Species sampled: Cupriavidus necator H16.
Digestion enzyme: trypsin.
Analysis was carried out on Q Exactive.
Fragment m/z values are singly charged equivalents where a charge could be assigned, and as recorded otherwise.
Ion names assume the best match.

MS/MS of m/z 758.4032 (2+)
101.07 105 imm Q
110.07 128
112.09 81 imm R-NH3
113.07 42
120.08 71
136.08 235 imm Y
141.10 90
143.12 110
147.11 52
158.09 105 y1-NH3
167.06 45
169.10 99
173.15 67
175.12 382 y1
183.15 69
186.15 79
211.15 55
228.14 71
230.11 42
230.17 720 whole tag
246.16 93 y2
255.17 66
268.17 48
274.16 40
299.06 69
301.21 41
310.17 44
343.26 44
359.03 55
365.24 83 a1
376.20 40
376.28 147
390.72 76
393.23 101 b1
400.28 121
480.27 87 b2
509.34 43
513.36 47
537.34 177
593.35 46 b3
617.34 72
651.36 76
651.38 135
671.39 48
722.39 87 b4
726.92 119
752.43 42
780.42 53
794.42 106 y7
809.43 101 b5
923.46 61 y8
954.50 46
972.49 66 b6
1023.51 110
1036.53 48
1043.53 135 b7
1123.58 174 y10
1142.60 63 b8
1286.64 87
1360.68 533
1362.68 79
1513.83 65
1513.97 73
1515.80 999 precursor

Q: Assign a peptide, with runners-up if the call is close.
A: [TMT6plex]-YSIESYAVQAR, probability 99%

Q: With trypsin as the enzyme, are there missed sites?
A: No site was missed.